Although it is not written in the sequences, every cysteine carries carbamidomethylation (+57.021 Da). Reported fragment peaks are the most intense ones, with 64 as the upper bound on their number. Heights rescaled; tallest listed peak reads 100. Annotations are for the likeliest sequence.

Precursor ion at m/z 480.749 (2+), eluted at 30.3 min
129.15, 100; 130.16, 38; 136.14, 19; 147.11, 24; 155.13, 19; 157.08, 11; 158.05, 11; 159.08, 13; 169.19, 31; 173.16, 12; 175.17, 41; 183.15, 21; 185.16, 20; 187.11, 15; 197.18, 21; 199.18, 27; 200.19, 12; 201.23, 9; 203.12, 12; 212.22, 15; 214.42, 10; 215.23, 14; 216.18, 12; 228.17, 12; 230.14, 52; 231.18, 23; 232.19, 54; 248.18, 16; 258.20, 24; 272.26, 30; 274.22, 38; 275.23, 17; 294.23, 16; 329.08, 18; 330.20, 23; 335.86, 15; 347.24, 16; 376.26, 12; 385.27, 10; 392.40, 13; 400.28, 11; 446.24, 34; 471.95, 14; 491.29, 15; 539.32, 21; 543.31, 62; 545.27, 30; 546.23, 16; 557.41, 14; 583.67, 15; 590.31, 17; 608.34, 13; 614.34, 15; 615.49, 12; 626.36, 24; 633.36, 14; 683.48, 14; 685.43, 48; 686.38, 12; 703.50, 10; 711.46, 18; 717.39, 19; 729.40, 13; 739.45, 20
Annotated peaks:
ion	m/z
y1	175.17
y2	232.19
a2	248.18
b2-H2O	258.20
b3-NH3 or y3-NH3	330.20
y3 or b3	347.24
b4-H2O	400.28
y4	446.24
p-H2O^2	471.95
y5	543.31
y6 or b6	614.34
y7	685.43
y7 13C	686.38
b7	729.40
Top candidate: QFAAPVN[Deamidated]GR, probability 95%
Modified residues: deamidation on N7
Calculated mass: 959.4825 Da
Matched intensity: 28%
Bond coverage: 5 of 8
Protein match: Alanine--tRNA ligase (alaS, A0QWQ4)
Position in protein: 856-864
Species: Mycolicibacterium smegmatis
Neutral mass: 959.483 Da
Order not shown by the fragments: Q1-F2, V6-N7

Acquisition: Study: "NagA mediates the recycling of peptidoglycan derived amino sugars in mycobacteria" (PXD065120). Species: Mycolicibacterium smegmatis. The enzyme used for digestion was trypsin. Spectra were acquired on Orbitrap Fusion. Fragment m/z values are accurate only to about 0.5.